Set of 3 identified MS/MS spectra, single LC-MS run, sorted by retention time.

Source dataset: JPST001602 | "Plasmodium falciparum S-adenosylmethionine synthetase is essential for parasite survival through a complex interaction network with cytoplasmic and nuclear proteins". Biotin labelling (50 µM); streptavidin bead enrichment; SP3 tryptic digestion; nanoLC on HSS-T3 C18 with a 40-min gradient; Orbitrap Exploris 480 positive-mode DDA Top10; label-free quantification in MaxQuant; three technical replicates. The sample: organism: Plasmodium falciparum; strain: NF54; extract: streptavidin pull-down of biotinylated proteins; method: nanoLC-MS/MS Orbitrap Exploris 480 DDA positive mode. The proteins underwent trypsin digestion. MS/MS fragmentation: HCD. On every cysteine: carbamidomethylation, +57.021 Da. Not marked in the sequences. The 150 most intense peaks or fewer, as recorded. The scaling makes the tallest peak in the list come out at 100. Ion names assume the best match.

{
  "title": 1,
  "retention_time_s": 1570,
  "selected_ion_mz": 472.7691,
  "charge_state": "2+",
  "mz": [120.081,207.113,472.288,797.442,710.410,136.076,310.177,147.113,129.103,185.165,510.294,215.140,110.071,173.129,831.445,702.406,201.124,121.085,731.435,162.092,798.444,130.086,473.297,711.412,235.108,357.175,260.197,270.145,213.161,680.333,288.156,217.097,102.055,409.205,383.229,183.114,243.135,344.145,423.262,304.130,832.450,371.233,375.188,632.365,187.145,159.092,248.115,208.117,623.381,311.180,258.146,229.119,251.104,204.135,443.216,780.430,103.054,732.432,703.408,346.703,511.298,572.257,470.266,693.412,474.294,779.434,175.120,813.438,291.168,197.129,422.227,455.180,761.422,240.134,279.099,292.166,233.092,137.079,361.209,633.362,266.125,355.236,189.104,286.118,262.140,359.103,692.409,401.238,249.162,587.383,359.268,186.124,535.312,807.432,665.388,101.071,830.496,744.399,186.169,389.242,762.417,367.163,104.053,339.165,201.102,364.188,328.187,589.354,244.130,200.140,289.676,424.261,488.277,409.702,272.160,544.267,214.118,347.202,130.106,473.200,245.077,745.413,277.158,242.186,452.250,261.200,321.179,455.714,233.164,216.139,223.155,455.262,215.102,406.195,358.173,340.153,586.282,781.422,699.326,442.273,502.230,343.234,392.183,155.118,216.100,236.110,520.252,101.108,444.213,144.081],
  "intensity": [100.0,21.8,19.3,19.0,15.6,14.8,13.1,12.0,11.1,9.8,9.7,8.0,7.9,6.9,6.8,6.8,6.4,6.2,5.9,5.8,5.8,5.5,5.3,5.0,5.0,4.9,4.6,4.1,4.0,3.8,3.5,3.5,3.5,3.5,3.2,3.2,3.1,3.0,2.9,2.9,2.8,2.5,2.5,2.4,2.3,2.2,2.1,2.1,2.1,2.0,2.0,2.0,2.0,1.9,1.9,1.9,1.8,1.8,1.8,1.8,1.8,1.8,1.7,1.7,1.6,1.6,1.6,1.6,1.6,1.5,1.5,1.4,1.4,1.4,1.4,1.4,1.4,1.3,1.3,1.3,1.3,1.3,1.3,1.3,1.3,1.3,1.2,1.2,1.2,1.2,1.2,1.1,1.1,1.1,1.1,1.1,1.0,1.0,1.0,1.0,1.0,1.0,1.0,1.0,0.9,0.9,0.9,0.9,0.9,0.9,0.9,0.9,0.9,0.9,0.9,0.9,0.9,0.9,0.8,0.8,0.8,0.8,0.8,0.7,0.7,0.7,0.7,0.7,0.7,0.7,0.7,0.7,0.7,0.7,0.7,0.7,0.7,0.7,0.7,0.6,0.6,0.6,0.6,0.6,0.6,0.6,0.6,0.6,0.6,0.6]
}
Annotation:
y1 +K: 147.113
y2 +I: 260.197
y3 +V: 359.268
y5 +ID: 587.383
y6 +D: 702.406
y7 +E: 831.445
b2 +IE: 243.135
y1-H2O: 129.103
y1-NH3: 130.086
y2-H2O: 242.186
y7-H2O: 813.438
b3-H2O: 340.153
a2: 215.140
immonium K: 101.108
immonium E: 102.055
y1-H2O isotope: 130.106
y2 isotope: 261.200
y6 isotope: 703.408
y7 isotope: 832.450
Sequence: IEDIDVIK
Conf.: 90%
Probably co-isolated: FSSISIYK, charge 2, m/z 472.76; its peaks: b2 235.108, y2 310.177, y3 423.262, y4 510.294, y5 623.381, y6 710.410, y7 797.442

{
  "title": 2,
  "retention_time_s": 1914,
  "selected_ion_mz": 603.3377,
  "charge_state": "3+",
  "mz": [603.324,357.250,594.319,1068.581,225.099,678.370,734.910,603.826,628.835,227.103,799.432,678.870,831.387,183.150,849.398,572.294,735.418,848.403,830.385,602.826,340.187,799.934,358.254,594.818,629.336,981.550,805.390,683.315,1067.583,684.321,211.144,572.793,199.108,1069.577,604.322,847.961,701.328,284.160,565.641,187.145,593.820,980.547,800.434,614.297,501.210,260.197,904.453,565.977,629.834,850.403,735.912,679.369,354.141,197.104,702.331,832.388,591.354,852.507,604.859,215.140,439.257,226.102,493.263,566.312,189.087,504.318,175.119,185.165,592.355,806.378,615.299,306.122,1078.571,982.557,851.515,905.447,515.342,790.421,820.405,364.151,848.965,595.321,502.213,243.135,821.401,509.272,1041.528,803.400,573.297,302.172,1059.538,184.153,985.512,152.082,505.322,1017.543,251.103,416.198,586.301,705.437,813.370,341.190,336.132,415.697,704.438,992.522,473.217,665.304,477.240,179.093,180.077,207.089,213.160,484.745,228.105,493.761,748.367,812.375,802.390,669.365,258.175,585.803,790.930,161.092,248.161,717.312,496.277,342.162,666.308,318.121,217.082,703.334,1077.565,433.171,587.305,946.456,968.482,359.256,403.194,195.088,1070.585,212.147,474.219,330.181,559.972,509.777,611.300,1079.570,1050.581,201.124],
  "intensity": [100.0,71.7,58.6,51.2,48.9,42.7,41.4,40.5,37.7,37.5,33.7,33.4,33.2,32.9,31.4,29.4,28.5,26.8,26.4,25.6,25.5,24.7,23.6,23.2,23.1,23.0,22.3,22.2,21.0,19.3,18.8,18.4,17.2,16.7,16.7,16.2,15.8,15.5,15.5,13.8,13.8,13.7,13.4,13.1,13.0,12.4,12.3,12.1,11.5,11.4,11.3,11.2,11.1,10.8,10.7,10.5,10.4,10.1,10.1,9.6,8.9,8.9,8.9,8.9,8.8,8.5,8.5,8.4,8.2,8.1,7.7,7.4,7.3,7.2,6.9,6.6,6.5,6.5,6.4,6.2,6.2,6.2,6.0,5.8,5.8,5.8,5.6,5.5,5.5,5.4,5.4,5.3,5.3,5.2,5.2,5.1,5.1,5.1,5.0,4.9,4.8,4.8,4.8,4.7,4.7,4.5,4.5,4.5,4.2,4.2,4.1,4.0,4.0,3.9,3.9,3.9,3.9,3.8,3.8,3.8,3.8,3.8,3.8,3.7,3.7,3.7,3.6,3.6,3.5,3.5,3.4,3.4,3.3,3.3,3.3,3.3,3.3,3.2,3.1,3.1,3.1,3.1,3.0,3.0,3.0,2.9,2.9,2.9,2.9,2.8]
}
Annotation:
y1 +R: 175.119
y4 +ALR: 515.342
y4++: 258.175
y8: 985.512
y8++: 493.263
y10++ +GT: 572.294
y11++ +I: 628.835
y12++ +V: 678.370
y13++ +I: 734.910
y14++ +E: 799.432
y15++ +P: 847.961
y15+++: 565.641
b2 +IP: 211.144
b3 +E: 340.187
y8-NH3: 968.482
y8-NH3++: 484.745
y12-H2O++: 669.365
y14-H2O++: 790.421
b7-H2O: 704.438
a2: 183.150
int. PEIV: 439.257
a2 isotope: 184.153
b2 isotope: 212.147
b3 isotope: 341.190
y8++ isotope: 493.761
y15+++ isotope: 565.977
y15+++ 2nd isotope: 566.312
y10++ isotope: 572.793
y10++ 2nd isotope: 573.297
y11++ isotope: 629.336
y11++ 2nd isotope: 629.834
y12++ isotope: 678.870
y12++ 2nd isotope: 679.369
y13++ isotope: 735.418
y14++ isotope: 799.934
y14++ 2nd isotope: 800.434
Sequence: IPEIVIGTPEEDALRR
Conf.: 99%
Probably co-isolated: HSEFISFPIK, charge 2, m/z 602.82; its peaks: b2 225.099, y2 260.197, b3 354.141, y3 357.250, b4 501.210, y4 504.318, y5 591.354, b5 614.297, b6 701.328, y8 980.547, y9 1067.583

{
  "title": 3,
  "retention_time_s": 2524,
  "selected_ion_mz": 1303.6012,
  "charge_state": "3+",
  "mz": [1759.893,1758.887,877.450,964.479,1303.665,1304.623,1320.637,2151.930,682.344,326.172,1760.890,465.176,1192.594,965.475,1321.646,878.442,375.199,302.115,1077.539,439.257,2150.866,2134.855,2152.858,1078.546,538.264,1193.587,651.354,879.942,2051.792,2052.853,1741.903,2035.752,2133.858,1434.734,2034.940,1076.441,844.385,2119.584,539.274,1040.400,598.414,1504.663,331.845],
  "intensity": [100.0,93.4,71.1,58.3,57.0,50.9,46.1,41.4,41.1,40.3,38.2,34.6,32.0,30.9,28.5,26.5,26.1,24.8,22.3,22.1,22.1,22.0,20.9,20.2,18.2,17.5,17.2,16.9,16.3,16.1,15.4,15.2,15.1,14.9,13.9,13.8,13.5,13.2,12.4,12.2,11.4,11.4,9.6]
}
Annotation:
y3 +NNK: 375.199
y4 +Y: 538.264
y5 +L: 651.354
y5++: 326.172
y7 +PE: 877.450
y8 +S: 964.479
y9 +I: 1077.539
y9++: 539.274
y10 +D: 1192.594
y11 +Q: 1320.637
y15: 1758.887
y15++: 879.942
b2 +WD: 302.115
b3 +Y: 465.176
b17: 2051.792
b18 +V: 2150.866
b18-NH3: 2133.858
int. PDLI: 439.257
int. PDLIQD: 682.344
y8 isotope: 965.475
y9 isotope: 1078.546
y10 isotope: 1193.587
y11 isotope: 1321.646
y15 isotope: 1759.893
y15 2nd isotope: 1760.890
b18-NH3 isotope: 2134.855
Sequence: WDYLAMDESHFQNDNANVPDLIQDISPELYNNK
Conf.: 90%